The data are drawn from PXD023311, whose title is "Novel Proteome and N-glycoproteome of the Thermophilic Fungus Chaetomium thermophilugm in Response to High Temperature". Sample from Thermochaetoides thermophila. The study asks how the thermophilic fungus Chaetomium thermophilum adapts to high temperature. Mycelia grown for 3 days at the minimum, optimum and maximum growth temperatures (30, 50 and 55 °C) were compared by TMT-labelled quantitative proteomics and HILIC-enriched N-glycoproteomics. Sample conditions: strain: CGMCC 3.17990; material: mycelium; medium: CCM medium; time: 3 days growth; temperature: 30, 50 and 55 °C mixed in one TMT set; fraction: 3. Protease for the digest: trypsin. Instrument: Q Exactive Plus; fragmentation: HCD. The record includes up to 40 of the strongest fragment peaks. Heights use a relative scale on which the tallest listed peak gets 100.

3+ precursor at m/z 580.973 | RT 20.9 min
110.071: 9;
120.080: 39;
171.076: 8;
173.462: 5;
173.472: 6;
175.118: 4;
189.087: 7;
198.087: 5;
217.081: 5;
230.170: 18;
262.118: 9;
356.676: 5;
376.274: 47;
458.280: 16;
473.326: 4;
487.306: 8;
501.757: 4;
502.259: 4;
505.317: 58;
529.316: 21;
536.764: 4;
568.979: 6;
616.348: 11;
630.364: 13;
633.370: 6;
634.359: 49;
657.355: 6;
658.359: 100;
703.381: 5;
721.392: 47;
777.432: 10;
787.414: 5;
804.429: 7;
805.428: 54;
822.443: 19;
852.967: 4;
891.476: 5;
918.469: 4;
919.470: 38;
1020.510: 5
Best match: (+229.16)-LDAEFNTSEEK(+229.16) (prob. 99%)
Modifications: a TMT 6/10/11-plex tag on the N-terminus and a TMT 6/10/11-plex tag on K11
Monoisotopic mass: 1739.8983 Da
Intensity explained: 89%
Backbone bonds with an ion: 9 of 10
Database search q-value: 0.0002
Source protein: Phosphoglycerate mutase family-like protein (CTHT_0044310, G0S927)
Species: Chaetomium thermophilum
Residues whose order the peaks leave open: L1-D2
Identified fragments:
110.071: 9 "?";
120.080: 39 "imm. F";
171.076: 8 "internal TS-H2O";
173.462: 5 "?";
173.472: 6 "?";
175.118: 4 "?";
189.087: 7 "internal TS";
198.087: 5 "?";
217.081: 5 "internal SE";
230.170: 18 "intact tag";
262.118: 9 "internal FN";
356.676: 5 "?";
376.274: 47 "y1";
458.280: 16 "b2";
473.326: 4 "?";
487.306: 8 "y2-H2O";
501.757: 4 "?";
502.259: 4 "?";
505.317: 58 "y2";
529.316: 21 "b3";
536.764: 4 "?";
568.979: 6 "?";
616.348: 11 "y3-H2O";
630.364: 13 "a4";
633.370: 6 "?";
634.359: 49 "y3";
657.355: 6 "?";
658.359: 100 "b4";
703.381: 5 "y4-H2O";
721.392: 47 "y4";
777.432: 10 "a5";
787.414: 5 "b5-H2O";
804.429: 7 "y5-H2O";
805.428: 54 "b5";
822.443: 19 "y5";
852.967: 4 "?";
891.476: 5 "a6";
918.469: 4 "y6-H2O";
919.470: 38 "b6";
1020.510: 5 "b7"